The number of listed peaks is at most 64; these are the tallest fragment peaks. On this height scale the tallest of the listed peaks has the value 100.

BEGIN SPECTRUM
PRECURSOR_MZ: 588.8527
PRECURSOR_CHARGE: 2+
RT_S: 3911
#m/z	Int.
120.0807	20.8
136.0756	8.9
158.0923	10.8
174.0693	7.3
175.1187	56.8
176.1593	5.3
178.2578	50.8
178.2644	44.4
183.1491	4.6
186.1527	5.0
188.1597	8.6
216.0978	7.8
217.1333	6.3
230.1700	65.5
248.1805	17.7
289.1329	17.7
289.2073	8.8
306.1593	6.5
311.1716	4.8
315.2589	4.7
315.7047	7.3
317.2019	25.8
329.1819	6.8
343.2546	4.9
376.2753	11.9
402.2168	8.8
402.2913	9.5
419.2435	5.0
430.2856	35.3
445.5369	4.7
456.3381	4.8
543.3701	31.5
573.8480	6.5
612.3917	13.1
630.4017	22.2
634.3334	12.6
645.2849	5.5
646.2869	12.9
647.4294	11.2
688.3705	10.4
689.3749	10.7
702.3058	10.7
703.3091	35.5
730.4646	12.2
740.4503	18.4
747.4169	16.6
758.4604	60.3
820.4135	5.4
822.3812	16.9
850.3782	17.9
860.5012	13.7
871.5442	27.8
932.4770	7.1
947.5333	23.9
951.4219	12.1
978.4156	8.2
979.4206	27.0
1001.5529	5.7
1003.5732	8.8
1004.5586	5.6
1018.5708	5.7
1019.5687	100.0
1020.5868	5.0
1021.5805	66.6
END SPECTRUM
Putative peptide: [+229.1629]-SIISQLMR, 99%
Formula: C48[13C]4H94N13[15N]O14S
Monoisotopic mass: 1175.6899 Da
Mass error: +0.8 ppm
Bond coverage: 7 of 7
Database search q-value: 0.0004
Neutral mass: 1175.691 Da
Ion assignments:
y1-NH3+	158.0923
y1+	175.1187
tag ion	230.1700
y2-NH3+	289.1329
a1+	289.2073
y2+	306.1593
internal ISQ-H2O	311.1716
b1+	317.2019
internal ISQ	329.1819
y3-NH3+	402.2168
a2+	402.2913
y3+	419.2435
b2+	430.2856
b3+	543.3701
b4-H2O+	612.3917
b4+	630.4017
y5+	634.3334
a5+	730.4646
b5-H2O+	740.4503
y6+	747.4169
b5+	758.4604
y7+	860.5012
b6+	871.5442

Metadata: Derived from Cricetulus griseus. Digestion of the proteins employed trypsin. The peptide ions were fragmented by HCD; the mass spectrometer was Orbitrap Fusion Lumos.